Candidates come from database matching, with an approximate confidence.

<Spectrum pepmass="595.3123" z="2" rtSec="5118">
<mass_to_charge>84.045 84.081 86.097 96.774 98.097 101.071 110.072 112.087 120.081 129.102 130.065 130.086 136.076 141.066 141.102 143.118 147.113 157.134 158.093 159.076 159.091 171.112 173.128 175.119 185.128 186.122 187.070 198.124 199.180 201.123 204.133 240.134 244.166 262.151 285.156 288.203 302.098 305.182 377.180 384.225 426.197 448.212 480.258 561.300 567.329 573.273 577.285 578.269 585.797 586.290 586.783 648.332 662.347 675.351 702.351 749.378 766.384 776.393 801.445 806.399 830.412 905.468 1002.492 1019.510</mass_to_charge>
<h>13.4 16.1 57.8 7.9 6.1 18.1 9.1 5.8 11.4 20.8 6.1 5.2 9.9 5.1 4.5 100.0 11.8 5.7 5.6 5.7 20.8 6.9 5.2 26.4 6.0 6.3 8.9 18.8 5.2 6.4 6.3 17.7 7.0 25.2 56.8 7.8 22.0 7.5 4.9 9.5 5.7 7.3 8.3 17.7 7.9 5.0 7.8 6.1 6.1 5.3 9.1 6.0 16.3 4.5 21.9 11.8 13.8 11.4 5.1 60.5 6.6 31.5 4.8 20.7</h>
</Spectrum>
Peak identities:
175.119,y1
561.300,y5
662.347,y6
749.378,y7
806.399,y8
905.468,y9
1019.510,y10
171.112,b1
285.156,b2
384.225,b3
158.093,y1-NH3
1002.492,y10-NH3
143.118,a1
141.066,internal TG-H2O
159.076,internal TG
173.128,internal SI-CO
201.123,internal SI
84.045,imm. E-H2O
86.097,imm. L/I
112.087,imm. R-NH3
Sequence: [Carbamidomethyl]-INVGSTGSIER, 85%
Mods: carbamidomethylation on the N-terminus
Formula: C48H84N16O19
Mass error: +0.2 ppm
Matched intensity: 52%
Bond coverage: 7 of 10
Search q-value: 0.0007
Neutral mass: 1188.610 Da

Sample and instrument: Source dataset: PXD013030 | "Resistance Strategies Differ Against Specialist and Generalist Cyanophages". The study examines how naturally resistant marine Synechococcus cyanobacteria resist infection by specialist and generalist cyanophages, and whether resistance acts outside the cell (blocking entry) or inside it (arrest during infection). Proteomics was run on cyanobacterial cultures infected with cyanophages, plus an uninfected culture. Digestion of the proteins employed trypsin. Note that the data were acquired on Q Exactive with HCD fragmentation.